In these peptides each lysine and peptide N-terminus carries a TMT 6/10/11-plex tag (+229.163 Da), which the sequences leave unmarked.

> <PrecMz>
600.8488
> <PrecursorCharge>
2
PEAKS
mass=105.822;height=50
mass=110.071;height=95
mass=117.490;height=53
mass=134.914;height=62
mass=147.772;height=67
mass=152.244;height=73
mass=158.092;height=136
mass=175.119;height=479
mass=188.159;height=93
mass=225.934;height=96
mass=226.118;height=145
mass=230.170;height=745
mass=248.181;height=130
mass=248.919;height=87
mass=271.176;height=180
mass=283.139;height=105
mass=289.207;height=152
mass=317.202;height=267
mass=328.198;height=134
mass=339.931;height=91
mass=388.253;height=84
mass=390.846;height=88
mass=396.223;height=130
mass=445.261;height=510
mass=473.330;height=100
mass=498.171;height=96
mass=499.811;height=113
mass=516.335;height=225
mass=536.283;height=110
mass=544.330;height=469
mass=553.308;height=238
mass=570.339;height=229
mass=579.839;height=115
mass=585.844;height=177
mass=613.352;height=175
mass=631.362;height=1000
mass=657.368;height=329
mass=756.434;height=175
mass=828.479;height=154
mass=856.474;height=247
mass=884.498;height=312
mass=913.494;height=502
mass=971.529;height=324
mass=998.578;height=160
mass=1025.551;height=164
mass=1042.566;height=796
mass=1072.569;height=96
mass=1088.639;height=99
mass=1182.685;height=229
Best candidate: SQVSPQGLR
Assignment confidence: 0.99
Also possible: none
Precursor mass error: +0.4 ppm
Matched intensity: 66%
Bond coverage: 7 of 8
Source protein: Integrin beta (ITGB4, A0A8C0M6I2)
Location: 99-107
Precursor neutral mass: 1199.683 Da
Residues whose order the peaks leave open: P5-Q6
Peak assignments: y1-NH3 158.092, y1 175.119, PQ internal 226.118, intact tag 230.170, y2-NH3 271.176, PQG internal 283.139, a1 289.207, b1 317.202, y3-NH3 328.198, PQGL internal 396.223, b2 445.261, a3 516.335, b3 544.330, y5-NH3 553.308, y5 570.339, b4-H2O 613.352, b4 631.362, y6 657.368, y7 756.434, a6 828.479, b6 856.474, y8 884.498, b7 913.494

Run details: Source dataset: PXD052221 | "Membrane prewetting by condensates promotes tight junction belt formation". The sample was sourced from Canis lupus familiaris. Conditions of this sample: strain: MDCK-II. Digestion protease: trypsin. MS used: Orbitrap Fusion Lumos.